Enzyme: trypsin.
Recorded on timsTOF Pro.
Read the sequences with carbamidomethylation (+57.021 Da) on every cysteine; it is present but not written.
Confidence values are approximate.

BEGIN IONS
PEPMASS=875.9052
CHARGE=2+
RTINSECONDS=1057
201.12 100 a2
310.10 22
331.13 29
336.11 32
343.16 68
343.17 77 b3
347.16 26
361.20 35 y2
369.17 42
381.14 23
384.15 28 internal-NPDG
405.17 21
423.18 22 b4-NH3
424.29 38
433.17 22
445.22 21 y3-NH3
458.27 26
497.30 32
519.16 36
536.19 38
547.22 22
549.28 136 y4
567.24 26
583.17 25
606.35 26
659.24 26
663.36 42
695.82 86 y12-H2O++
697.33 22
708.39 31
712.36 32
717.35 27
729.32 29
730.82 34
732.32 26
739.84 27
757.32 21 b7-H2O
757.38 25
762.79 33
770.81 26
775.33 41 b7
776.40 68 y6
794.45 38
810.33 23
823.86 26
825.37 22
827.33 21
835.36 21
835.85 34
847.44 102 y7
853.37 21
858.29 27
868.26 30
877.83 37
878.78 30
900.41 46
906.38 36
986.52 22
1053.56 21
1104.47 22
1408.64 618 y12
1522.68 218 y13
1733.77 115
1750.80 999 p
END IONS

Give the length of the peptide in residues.
15 residues in total.

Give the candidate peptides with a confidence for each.
- DLNPDGYEANISTWR: secure

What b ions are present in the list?
b3 and b7.

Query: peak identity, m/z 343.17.
The ion b3 accounts for m/z 343.17: the first 3 residues (DLN), charge 1+.

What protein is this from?
Uncharacterized protein YJL049W (YJL049W, P47048), residues 22 to 36.